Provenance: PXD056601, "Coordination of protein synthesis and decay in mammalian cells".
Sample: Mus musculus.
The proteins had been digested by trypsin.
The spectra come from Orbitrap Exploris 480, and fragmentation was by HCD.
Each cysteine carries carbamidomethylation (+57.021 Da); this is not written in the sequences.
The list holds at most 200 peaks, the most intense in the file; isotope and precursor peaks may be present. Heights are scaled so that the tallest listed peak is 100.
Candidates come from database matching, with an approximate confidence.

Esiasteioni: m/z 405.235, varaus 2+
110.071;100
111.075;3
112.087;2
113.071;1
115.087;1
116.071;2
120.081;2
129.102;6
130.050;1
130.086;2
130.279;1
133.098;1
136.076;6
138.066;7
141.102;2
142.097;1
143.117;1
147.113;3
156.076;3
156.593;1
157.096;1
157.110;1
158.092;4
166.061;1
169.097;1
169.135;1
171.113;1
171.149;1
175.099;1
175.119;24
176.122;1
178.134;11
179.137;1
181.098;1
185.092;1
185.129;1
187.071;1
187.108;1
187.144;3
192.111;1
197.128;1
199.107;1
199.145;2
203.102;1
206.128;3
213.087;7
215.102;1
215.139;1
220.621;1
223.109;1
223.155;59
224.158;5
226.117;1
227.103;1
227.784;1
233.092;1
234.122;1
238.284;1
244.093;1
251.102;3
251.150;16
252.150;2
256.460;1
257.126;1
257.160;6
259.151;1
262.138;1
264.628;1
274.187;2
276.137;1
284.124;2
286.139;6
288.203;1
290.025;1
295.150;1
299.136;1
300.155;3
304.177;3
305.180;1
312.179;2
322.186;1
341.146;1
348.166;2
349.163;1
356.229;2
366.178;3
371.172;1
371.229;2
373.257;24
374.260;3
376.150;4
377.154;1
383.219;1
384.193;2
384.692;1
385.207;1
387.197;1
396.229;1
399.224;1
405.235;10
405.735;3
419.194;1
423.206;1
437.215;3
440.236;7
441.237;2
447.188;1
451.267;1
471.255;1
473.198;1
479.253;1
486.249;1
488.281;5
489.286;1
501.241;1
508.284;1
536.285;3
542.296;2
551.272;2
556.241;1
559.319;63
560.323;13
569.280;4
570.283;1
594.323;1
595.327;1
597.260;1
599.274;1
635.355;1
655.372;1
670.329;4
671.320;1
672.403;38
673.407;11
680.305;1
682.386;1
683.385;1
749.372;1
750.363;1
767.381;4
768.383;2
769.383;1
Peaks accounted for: 110.071: H immonium | 111.075: H immonium M+1 | 112.087: R-NH3 immonium | 157.110: y1-H2O+ | 158.092: y1-NH3+ | 171.149: internal VV-CO | 175.119: y1+ | 176.122: y1+ M+1 | 185.129: internal IA | 187.071: internal AD | 187.108: internal DV-CO | 199.145: internal VV | 215.102: internal DV | 223.155: a2+ | 224.158: a2+ M+1 | 251.150: b2+ | 252.150: b2+ M+1 | 257.160: y2-NH3+ | 274.187: y2+ | 286.139: internal ADV | 300.155: internal IAD | 304.177: b3-H2O+ | 305.180: b3-H2O+ M+1 | 322.186: b3+ | 356.229: y3-NH3+ | 373.257: y3+ | 374.260: y3+ M+1 | 385.207: internal ADVV | 396.229: prec-H2O++ | 399.224: internal IADV | 405.235: prec++ | 405.735: prec++ M+1 | 437.215: b4+ | 471.255: y4-NH3+ | 488.281: y4+ | 489.286: y4+ M+1 | 508.284: a5+ | 536.285: b5+ | 542.296: y5-NH3+ | 559.319: y5+ | 560.323: y5+ M+1 | 635.355: b6+ | 655.372: y6-NH3+ | 672.403: y6+ | 673.407: y6+ M+1
Hits:
  HIADVVR (confidence 0.99)
Mods: none | Chemical formula: C35H60N12O10 | Neutral mass: 808.455 Da | Order taken from the database: none
Likely co-fragmented peptide: APDYPTEGAHR (3+), giving 169.097: b2+ | 284.124: b3+ | 312.179: y2+ | 440.236: y4+ | 447.188: b4+ | 569.280: y5+ | 670.329: y6+ | 767.381: y7+